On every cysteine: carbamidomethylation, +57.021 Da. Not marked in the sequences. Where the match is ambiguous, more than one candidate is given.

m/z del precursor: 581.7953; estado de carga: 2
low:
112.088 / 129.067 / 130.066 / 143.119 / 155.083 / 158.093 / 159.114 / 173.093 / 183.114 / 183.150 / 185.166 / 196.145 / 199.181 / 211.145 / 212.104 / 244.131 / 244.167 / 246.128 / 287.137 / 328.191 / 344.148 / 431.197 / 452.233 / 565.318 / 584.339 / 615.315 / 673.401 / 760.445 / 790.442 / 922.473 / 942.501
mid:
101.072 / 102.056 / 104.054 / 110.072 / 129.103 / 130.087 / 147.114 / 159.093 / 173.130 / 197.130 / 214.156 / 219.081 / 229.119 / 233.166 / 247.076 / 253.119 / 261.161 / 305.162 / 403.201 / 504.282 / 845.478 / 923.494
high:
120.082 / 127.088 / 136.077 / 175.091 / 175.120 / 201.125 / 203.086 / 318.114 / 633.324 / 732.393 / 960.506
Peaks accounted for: 175.120: y1 +R; 504.282: y4 +SLE; 633.324: y5 +E; 732.393: y6 +V; 845.478: y7 +I; 960.506: y8 +D; 203.086: b2 +AM; 318.114: b3 +D; 431.197: b4 +I; 158.093: y1-NH3; 287.137: y2-NH3; 615.315: y5-H2O; 942.501: y8-H2O; 175.091: a2; 403.201: a4; 173.130: int. SL-CO; 183.114: int. SL-H2O; 201.125: int. SL; 219.081: int. MD-CO; 229.119: int. DI; 247.076: int. MD; 328.191: int. DIV; 102.056: immonium E; 104.054: immonium M; 112.088: immonium R-NH3
Interpretation: AMDIVESLER, 99%
Elemental formula: C48H83N13O18S
Theoretical neutral mass: 1161.5700 Da
Share of listed intensity explained: 59%
Bonds covered: 6 of 9
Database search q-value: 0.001
Order not fixed by the main ion series: A1-M2, S7-E9

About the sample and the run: The sample is from Candida albicans. Experimental condition: material: isolated mitochondria; extract: FASP trypsin digest. Proteins were cut into peptides with trypsin. The instrument in this experiment was LTQ Orbitrap Elite; ions were fragmented by HCD.